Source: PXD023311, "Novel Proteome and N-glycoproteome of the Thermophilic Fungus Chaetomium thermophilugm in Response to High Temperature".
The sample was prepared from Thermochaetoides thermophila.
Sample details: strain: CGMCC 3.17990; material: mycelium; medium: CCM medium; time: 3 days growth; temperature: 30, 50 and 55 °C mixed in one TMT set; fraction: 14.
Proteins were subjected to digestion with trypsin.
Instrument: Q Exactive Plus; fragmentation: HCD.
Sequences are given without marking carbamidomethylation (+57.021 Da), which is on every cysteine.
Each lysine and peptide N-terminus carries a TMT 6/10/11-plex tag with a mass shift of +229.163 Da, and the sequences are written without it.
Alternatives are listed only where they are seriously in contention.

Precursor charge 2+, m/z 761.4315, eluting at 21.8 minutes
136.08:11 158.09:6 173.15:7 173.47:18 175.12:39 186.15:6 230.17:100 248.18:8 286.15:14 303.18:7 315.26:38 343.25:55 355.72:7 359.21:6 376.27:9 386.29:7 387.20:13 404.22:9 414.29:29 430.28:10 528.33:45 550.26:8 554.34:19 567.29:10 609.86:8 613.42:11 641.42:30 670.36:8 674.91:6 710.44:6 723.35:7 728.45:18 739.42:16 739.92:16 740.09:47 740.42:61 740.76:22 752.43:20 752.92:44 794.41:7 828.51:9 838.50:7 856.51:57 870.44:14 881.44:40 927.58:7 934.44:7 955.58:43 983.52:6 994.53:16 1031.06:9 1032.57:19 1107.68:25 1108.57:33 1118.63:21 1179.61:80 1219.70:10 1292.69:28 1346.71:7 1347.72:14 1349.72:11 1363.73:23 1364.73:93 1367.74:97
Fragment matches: 175.12: y1 +R; 303.18: y2 +Q; 404.22: y3 +T; 567.29: y4 +Y; 794.41: y6 +QV; 881.44: y7 +S; 994.53: y8 +I; 1108.57: y9 +N; 1179.61: y10 +A; 343.25: b1 +L; 414.29: b2 +A; 528.33: b3 +N; 641.42: b4 +I; 728.45: b5 +S; 856.51: b6 +Q; 955.58: b7 +V; 1118.63: b8 +Y; 158.09: y1-NH3; 286.15: y2-NH3; 387.20: y3-NH3; 550.26: y4-NH3; 710.44: b5-H2O; 838.50: b6-H2O; 315.26: a1; 386.29: a2; 613.42: a4; 828.51: a6; 927.58: a7; 752.43: p-H2O^2; 752.92: p-NH3^2; 136.08: imm. Y; 230.17: cleaved tag
Candidate: LANISQVYTQR (0.99)
PTMs: only the fixed ones; Molecular formula: C64[13C]4H113N18[15N]O20; Precursor mass error: -1.9 ppm; Intensity explained: 57%; Backbone bonds with an ion: 10 of 10; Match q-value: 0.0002; Protein: Proteasome alpha-type subunits domain-containing protein (CTHT_0063920, G0SEJ0); Residues: 116-126; Species: Chaetomium thermophilum; Measured neutral mass: 1520.848 Da; Residues the ladder does not order: none